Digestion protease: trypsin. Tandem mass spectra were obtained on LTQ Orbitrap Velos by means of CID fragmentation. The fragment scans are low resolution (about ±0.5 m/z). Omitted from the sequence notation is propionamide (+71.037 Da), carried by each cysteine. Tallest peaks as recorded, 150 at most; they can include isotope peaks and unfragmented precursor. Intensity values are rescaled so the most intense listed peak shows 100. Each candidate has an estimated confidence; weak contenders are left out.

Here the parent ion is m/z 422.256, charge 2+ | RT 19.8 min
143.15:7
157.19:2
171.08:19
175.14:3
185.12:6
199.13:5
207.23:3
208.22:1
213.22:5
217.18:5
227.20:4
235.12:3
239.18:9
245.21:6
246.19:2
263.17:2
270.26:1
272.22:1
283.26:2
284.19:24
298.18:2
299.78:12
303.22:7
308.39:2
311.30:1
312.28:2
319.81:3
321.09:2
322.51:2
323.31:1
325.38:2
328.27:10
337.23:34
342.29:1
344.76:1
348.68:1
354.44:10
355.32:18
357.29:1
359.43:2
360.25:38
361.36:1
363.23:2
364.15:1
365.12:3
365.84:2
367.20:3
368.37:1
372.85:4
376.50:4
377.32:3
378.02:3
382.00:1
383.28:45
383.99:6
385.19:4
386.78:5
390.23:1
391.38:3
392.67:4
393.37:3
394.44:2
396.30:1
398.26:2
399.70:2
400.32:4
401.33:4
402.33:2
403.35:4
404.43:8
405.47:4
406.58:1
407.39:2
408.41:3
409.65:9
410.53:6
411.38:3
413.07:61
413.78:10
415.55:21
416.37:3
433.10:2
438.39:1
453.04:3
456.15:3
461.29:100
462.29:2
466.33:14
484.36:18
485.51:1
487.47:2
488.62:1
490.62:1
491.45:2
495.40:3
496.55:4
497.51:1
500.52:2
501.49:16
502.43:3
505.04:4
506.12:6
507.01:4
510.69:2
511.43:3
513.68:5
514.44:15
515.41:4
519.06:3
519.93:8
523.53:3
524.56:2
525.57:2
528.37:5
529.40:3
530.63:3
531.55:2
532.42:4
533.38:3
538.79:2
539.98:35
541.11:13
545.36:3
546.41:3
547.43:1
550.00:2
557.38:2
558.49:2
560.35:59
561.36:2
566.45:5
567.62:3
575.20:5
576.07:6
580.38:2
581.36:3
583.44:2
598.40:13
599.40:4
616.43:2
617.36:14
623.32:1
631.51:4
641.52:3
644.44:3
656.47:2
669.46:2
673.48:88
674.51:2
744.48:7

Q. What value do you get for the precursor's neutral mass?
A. 842.497 Da, i.e. (m/z − 1.00728) × 2.

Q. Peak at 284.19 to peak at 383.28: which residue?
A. Difference 99.09, in line with valine (V) (residue mass 99.07).

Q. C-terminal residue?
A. That is arginine (R).

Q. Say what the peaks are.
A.
461.29  y5
673.48  y7
413.07  parent-H2O^2
560.35  y6
383.28  b4
360.25  y4
337.23  y7^2
284.19  b3
171.08  b2
484.36  b5
355.32  a4
466.33  b5-H2O
598.40  b7
328.27  y7-H2O^2
744.48  y8
303.22  y3
143.15  a2
599.40  b7 iso1
175.14  y1
674.51  y7 iso1
561.36  y6 iso1
462.29  y5 iso1
669.46  b8
485.51  b5 iso1
361.36  y4 iso1

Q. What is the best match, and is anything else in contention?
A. VALVTGGAR, 99%